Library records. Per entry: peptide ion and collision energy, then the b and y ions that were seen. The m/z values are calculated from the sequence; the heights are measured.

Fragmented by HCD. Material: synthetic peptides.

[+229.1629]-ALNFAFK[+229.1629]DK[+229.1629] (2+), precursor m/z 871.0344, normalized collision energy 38
301.207 0.72 <b1+>
376.276 1.00 <y1+>
414.291 0.38 <b2+>
491.303 0.18 <y2+>
528.334 0.49 <b3+>
533.837 0.06 <y5++>
607.371 0.06 <y6++>
625.887 0.04 <b7++>
664.392 0.06 <y7++>
675.403 0.30 <b4+>
683.400 0.20 <b8++>
720.934 0.07 <y8++>
746.440 0.28 <b5+>
848.561 0.17 <y3+>
893.508 0.12 <b6+>
995.629 0.17 <y4+>
1066.666 0.19 <y5+>
1213.734 0.11 <y6+>
1250.766 0.06 <b7+>
1327.777 0.14 <y7+>
1365.793 0.18 <b8+>
1440.861 0.08 <y8+>

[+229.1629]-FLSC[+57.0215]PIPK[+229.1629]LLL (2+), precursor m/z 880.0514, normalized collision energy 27
377.239 0.34 <b1+>
490.323 0.34 <b2+>
577.355 0.21 <b3+>
701.420 0.28 <b8++>
715.528 0.01 <y4+>
737.385 0.38 <b4+>
757.962 0.62 <b9++>
812.581 0.68 <y5+>
814.504 1.00 <b10++>
834.438 0.02 <b5+>
925.665 0.02 <y6+>
947.522 0.40 <b6+>
1022.718 0.38 <y7+>
1182.748 0.11 <y8+>
1269.780 0.16 <y9+>
1382.864 0.11 <y10+>

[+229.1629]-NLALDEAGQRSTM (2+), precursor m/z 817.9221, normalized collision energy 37
150.058 0.05 <y1+>
251.106 0.09 <y2+>
338.138 0.03 <y3+>
344.213 0.93 <b1+>
457.297 0.61 <b2+>
494.239 0.09 <y4+>
528.334 0.71 <b3+>
622.298 0.04 <y5+>
641.418 0.32 <b4+>
649.357 0.20 <b10++>
679.319 0.10 <y6+>
692.873 0.05 <b11++>
743.397 0.08 <b12++>
750.356 0.47 <y7+>
756.445 0.94 <b5+>
879.399 1.00 <y8+>
885.488 0.44 <b6+>
956.525 0.23 <b7+>
994.426 0.22 <y9+>
1013.547 0.15 <b8+>
1107.510 0.20 <y10+>
1141.605 0.09 <b9+>
1178.547 0.34 <y11+>
1291.631 0.20 <y12+>

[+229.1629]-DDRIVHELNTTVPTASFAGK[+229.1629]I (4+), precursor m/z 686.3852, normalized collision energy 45
132.102 0.03 <y1+>
308.666 0.08 <b3++>
345.197 0.97 <b1+>
365.531 0.06 <b7+++>
403.226 0.05 <b8+++>
441.240 0.08 <b9+++>
460.224 0.19 <b2+>
483.272 0.43 <b6++>
489.360 0.27 <y2+>
546.381 0.93 <y3+>
547.793 1.00 <b7++>
604.335 0.37 <b8++>
616.325 0.05 <b3+>
617.418 0.79 <y4+>
661.357 0.90 <b9++>
711.881 0.14 <b10++>
762.404 0.24 <b11++>
764.487 0.13 <y5+>
811.939 0.08 <b12++>
828.478 0.06 <b5+>
851.519 0.13 <y6+>
922.556 0.08 <y7+>
1094.579 0.05 <b7+>
1120.656 0.05 <y9+>

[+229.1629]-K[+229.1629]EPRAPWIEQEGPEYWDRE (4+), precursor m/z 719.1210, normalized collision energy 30
148.060 0.02 <y1+>
294.218 0.01 <b1++>
304.162 0.23 <y2+>
323.880 0.01 <b4+++>
347.559 0.01 <b5+++>
358.739 0.13 <b2++>
379.910 0.02 <b6+++>
384.669 0.02 <y5++>
419.188 0.18 <y3+>
441.936 0.16 <b7+++>
479.631 0.30 <b8+++>
485.316 0.03 <b4++>
497.717 0.49 <y7++>
520.834 0.03 <b5++>
522.645 1.00 <b9+++>
526.228 0.17 <y8++>
565.331 0.87 <b10+++>
569.361 0.01 <b6++>
587.428 0.01 <b1+>
590.749 0.01 <y9++>
605.268 0.35 <y4+>
608.345 0.78 <b11+++>
627.353 0.54 <b12+++>
654.778 0.01 <y10++>
659.703 0.01 <b13+++>
662.401 0.27 <b7++>
702.718 0.09 <b14+++>
716.471 0.05 <b2+>
718.943 0.23 <b8++>
757.072 0.01 <b15+++>
768.331 0.26 <y5+>
783.464 0.44 <b9++>
847.493 0.17 <b10++>
897.374 0.08 <y6+>
912.014 0.21 <b11++>
940.525 0.21 <b12++>
994.427 0.18 <y7+>
1051.448 0.22 <y8+>
1053.573 0.03 <b14++>
1180.491 0.06 <y9+>
1308.549 0.01 <y10+>